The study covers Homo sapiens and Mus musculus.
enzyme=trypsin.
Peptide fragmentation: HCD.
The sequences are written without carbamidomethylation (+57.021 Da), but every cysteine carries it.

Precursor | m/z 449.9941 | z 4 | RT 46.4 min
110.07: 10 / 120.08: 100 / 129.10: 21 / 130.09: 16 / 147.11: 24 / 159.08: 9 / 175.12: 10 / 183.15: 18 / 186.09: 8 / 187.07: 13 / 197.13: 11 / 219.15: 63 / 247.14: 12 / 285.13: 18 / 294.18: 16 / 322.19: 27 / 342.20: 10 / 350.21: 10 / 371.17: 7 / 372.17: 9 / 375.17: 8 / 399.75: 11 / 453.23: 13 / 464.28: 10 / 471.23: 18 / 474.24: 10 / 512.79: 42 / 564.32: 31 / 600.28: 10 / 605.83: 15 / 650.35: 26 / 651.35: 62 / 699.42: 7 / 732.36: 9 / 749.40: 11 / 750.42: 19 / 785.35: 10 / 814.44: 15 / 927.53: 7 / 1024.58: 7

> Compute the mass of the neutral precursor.
1795.947 Da, obtained as 4 × (m/z − 1.00728).

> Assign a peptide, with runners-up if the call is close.
1) IM(ox)NVIGEPIDERGPIK (confidence 0.99)

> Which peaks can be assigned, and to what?
147.11	y(1)+ +K
699.42	y(6)+
350.21	y(6)++
814.44	y(7)+ +D
927.53	y(8)+ +I
1024.58	y(9)+ +P
512.79	y(9)++
342.20	y(9)+++
605.83	y(11)++ +GE
375.17	b(3)+ +IM(ox)N
474.24	b(4)+ +V
129.10	y(1)-H2O+
130.09	y(1)-NH3+
197.13	b(2)-CH4SO+
Likely co-fragmented peptide: HFSVEGQLEFR (3+, m/z 450.23): y(1)+ 175.12, b(2)+ 285.13, y(2)+ 322.19, b(3)+ 372.17, b(4)+ 471.23, y(4)+ 564.32, b(5)+ 600.28